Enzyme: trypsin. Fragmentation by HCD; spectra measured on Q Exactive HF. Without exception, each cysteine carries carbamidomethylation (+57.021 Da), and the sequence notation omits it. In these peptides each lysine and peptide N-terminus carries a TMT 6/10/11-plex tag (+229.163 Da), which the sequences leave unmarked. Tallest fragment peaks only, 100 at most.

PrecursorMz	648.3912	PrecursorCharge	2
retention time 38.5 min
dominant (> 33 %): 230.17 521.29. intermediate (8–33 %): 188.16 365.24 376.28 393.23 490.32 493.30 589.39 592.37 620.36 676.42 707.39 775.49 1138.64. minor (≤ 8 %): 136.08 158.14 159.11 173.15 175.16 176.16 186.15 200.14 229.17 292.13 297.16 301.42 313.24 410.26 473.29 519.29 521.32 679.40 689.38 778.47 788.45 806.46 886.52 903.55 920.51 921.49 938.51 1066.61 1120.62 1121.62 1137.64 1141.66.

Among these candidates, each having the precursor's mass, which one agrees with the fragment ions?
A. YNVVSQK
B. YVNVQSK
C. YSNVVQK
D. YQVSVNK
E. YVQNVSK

Answer D: YQVSVNK. Counting the matched b and y ions gives 4 for A, 4 for B, 4 for C, 12 for D and 6 for E.

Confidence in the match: 99%
Peak labels:
230.17	cleaved tag
521.29	b2
393.23	b1
490.32	y2
365.24	a1
676.42	y4
707.39	b4
376.28	y1
620.36	b3
592.37	a3
589.39	y3
775.49	y5
493.30	a2
903.55	y6
806.46	b5
920.51	b6
886.52	y6-NH3
689.38	b4-H2O
473.29	y2-NH3
788.45	b5-H2O
778.47	a5
136.08	immonium Y
679.40	a4